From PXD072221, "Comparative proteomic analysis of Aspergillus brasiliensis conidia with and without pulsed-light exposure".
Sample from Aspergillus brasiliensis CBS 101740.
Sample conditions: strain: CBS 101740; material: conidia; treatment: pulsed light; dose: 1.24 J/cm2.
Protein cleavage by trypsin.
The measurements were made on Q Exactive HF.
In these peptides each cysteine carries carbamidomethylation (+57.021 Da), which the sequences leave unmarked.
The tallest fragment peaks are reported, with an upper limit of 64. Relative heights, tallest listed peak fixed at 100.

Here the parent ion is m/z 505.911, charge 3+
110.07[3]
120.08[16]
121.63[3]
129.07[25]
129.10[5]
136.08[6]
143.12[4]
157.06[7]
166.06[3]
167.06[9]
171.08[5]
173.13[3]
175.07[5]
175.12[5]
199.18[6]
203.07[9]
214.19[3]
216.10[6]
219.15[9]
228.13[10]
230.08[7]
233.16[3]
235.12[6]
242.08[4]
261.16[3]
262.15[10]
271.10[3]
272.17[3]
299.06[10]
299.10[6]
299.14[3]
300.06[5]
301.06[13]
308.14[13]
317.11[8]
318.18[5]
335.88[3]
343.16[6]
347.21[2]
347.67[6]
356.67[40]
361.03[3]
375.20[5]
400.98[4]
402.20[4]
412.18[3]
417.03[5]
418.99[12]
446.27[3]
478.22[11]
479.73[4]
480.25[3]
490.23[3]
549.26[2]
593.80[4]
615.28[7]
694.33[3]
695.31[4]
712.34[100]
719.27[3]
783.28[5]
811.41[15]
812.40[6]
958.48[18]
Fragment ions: 175.12: y1, 262.15: y2, 478.22: y4, 615.28: y5, 308.14: y5++, 712.34: y6, 356.67: y6++, 811.41: y7, 958.48: y8, 479.73: y8++, 694.33: y13++, 129.07: b2, 216.10: b3, 299.14: y5-H2O++, 695.31: y6-NH3, 347.67: y6-H2O++, 175.07: SD-CO internal, 203.07: SD internal, 228.13: GGI internal, 230.08: DGG internal, 233.16: IF-CO internal, 235.12: PH internal, 261.16: IF internal, 317.11: SDGG internal, 318.18: GIF internal, 343.16: DGGI internal, 375.20: GGIF internal, 110.07: immonium H, 120.08: immonium F
Proposed sequence: GASDGGIFVPHSESR (0.99)
Elemental formula: C64H98N20O23 | Calculated mass: 1514.7114 Da | Bond coverage: 9 of 14 | Protein: Large ribosomal subunit protein uL18 C-terminal eukaryotes domain-containing protein (ASPBRDRAFT_205847, A0A1L9UQ42) | Position in protein: 172-186 | Neutral mass: 1514.711 Da